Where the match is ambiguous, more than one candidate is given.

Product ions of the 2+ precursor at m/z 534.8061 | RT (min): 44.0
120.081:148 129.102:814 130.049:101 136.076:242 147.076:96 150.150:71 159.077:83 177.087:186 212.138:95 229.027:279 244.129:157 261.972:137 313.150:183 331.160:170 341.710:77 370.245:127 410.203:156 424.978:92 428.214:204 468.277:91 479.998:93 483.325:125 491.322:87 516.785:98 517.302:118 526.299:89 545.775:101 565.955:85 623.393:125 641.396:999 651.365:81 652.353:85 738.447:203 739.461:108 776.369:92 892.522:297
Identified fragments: [(159.077, "y2-H2O"), (177.087, "y2"), (313.150, "y4-H2O"), (331.160, "y4"), (370.245, "b4"), (410.203, "y5-H2O"), (428.214, "y5"), (483.325, "b5"), (623.393, "b7-H2O"), (641.396, "b7"), (738.447, "b8"), (892.522, "b10")]
Possible peptides:
1. KGAILTGPPGTG [0.90]
PTMs: none; Chemical formula: C47H81N13O15; Calculated mass: 1067.5975 Da; Bonds covered: 5 of 11; From protein: Mitochondrial inner membrane m-AAA protease component AFG3L2 (AFG3L2, Q9Y4W6); Residues: 342-353

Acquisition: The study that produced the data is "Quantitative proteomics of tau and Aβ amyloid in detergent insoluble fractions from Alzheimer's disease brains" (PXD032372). Sample origin: Homo sapiens. The sample: material: frontal cortex; clinical group: Alzheimer's disease. Digestion enzyme: Lys-N. For these measurements the instrument was Orbitrap Eclipse and fragmentation was done by HCD.